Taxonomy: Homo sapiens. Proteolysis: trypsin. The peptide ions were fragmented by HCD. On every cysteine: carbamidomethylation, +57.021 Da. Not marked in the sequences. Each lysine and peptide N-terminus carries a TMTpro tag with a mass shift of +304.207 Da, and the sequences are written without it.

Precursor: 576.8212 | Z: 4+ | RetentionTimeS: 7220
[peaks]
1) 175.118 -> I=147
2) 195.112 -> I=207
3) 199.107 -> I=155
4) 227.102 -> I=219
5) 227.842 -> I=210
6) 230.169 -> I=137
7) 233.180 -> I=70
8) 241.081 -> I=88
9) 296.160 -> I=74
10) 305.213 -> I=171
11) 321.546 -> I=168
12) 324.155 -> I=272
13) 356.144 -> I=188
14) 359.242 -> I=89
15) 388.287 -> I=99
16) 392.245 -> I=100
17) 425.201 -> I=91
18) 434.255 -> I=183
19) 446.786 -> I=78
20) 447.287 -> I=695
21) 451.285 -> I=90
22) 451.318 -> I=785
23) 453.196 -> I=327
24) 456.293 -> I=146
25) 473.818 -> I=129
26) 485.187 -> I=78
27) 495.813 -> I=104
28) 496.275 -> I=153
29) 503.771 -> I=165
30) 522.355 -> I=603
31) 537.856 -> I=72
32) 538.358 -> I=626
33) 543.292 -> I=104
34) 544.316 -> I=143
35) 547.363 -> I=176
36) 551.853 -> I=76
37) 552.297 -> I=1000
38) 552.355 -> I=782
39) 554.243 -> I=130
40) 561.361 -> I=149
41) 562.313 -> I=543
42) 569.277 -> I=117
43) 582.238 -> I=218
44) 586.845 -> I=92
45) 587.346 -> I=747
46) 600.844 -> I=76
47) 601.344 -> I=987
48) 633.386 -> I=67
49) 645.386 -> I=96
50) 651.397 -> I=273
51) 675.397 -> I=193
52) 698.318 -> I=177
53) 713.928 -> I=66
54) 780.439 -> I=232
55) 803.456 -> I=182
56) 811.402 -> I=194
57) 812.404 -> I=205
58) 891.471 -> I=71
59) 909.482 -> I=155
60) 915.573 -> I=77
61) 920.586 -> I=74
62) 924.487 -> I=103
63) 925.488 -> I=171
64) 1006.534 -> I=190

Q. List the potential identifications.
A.
1. SKS[Phospho]PLPPEEEAK (98%)

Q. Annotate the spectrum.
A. 195.11 (int(PP)), 199.11 (int(PE-CO)), 227.10 (int(PE)), 305.21 (tag ion), 324.16 (int(PPE)), 356.14 (int(PEE)), 392.25 (b1), 447.29 (b3-H3PO4^2), 451.32 (y1), 453.20 (int(PPEE)), 485.19 (int(PEEE)), 495.81 (b4-H3PO4^2), 496.28 (b3^2), 503.77 (y6^2), 522.36 (y2), 543.29 (y7-H2O^2), 552.30 (y7^2), 552.36 (b5-H3PO4^2), 582.24 (int(PPEEE)), 601.34 (b5^2), 633.39 (y3-H2O), 651.40 (y3), 713.93 (b8-H3PO4^2), 780.44 (y4), 891.47 (y5-H2O), 909.48 (y5), 1006.53 (y6)
Further peaks fit a co-eluting peptide: EQLQLLEEQHR (3+), giving 175.12 (y1), 562.31 (b2), 569.28 (y4), 675.40 (b3), 698.32 (y5), 803.46 (b4), 811.40 (y6), 924.49 (y7)